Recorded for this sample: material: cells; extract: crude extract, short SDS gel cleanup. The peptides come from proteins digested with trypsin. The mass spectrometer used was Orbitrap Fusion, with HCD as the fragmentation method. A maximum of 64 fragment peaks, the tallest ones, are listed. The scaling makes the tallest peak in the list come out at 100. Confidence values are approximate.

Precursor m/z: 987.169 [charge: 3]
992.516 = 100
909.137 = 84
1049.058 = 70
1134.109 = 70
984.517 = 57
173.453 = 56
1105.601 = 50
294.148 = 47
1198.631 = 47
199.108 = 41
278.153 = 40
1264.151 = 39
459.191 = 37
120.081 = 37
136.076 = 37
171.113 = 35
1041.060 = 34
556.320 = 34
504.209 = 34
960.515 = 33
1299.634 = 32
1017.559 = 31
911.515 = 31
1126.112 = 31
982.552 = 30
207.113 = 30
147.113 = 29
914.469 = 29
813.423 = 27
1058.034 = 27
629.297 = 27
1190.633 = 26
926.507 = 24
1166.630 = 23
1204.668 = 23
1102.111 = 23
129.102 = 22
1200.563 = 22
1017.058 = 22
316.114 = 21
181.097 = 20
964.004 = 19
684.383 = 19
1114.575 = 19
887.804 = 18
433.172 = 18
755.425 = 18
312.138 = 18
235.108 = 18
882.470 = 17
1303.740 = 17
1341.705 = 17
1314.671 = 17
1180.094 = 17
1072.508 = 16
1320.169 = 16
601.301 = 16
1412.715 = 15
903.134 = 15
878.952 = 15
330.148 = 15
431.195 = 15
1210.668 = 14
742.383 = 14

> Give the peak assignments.
147.113,y(1) +K
294.148,y(2) +M[Oxidation]
878.952,y(15) 2+
914.469,y(16) 2+ +A
964.004,y(17) 2+ +V
992.516,y(18) 2+ +G
1049.058,y(19) 2+ +L
1105.601,y(20) 2+ +L
1134.109,y(21) 2+ +G
1198.631,y(22) 2+ +E
1264.151,y(23) 2+ +M
1314.671,y(24) 2+ +T
909.137,y(25) 3+ +P
235.108,b(2) +FS
129.102,y(1)-H2O
882.470,y(16)-CH4SO 2+
960.515,y(18)-CH4SO 2+
1017.058,y(19)-CH4SO 2+
1102.111,y(21)-CH4SO 2+
1166.630,y(22)-CH4SO 2+
207.113,a(2)
312.138,internal PTM-H2O
330.148,internal PTM
431.195,internal MEGL
459.191,internal PTME
629.297,internal PTMEGL
120.081,immonium F
136.076,immonium Y
1017.559,y(19)-CH4SO 2+ isotope

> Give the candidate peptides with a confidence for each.
1) FSPTMEGLLGVATLATGRPVYLEFDM[Oxidation]K 99%